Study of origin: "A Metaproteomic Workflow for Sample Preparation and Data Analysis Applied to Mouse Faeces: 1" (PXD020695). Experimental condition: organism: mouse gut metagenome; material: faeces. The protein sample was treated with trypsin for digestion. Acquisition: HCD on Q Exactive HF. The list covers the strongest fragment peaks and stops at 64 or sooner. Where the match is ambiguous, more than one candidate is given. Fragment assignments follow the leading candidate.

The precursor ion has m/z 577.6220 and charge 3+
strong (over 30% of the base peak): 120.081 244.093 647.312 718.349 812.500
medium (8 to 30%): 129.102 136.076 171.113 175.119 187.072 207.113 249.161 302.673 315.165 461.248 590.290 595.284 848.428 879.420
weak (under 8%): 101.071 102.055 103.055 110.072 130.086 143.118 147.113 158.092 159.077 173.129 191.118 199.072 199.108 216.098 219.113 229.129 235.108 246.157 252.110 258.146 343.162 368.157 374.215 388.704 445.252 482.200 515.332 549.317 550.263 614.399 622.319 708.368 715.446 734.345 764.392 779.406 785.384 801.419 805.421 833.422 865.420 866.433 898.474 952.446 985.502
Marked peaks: y1 +R (175.119); y2 +A (246.157); y3 +Q (374.215); y4 +S (461.248); y5 +E (590.290); y6 +G (647.312); y7 +A (718.349); y8 +F (865.420); y9 +S (952.446); b3 +TEH (368.157); b4 +N (482.200); b5 +L (595.284); b6 +L (708.368); b7 +A (779.406); b8 +S (866.433); y1-NH3 (158.092); y2-NH3 (229.129); b8-H2O (848.428); b14-H2O^2+ (734.345); internal-AS (159.077); internal-GE (187.072); internal-FA-CO (191.118); internal-SF-CO (207.113); internal-SQ (216.098); internal-FA (219.113); internal-SF (235.108); internal-HN (252.110); imm(Q) (101.071); imm(E) (102.055); imm(H) (110.072); imm(F) (120.081)
Proposed sequence: TEHNLLASFAGESQAR
Estimated confidence: 99%
Modified residues: none
Calculated monoisotopic mass: 1729.8384 Da
Mass error: +3.4 ppm
Intensity explained: 61%
Measured neutral mass: 1729.844 Da